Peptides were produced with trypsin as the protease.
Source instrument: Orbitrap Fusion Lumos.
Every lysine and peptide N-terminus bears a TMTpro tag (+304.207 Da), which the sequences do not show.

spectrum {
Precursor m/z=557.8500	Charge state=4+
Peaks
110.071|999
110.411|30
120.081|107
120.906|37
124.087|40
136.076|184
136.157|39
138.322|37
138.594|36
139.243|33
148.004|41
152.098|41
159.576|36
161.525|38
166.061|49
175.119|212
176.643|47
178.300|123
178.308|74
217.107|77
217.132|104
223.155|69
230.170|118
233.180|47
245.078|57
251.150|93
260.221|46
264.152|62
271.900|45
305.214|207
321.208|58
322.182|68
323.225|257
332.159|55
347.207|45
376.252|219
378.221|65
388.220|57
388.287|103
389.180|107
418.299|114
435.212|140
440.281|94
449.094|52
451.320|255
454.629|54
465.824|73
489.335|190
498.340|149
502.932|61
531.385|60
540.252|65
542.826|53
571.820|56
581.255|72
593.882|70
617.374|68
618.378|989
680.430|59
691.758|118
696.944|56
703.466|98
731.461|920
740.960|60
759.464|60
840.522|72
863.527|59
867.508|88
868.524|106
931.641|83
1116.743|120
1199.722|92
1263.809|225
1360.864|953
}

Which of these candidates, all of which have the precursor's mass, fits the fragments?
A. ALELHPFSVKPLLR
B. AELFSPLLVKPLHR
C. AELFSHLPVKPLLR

A = ALELHPFSVKPLLR.

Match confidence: confident
Matched peaks:
110.071,immonium H
618.378,b3
1360.864,y9
731.461,b4
1263.809,y8
376.252,b1
175.119,y1
305.214,tag ion
489.335,b2
498.340,y4
1116.743,y7
120.081,immonium F
868.524,b5
703.466,a4
251.150,int. LH
465.824,y5++
840.522,a5
223.155,int. LH-CO
863.527,int. PFSVK
332.159,int. PFS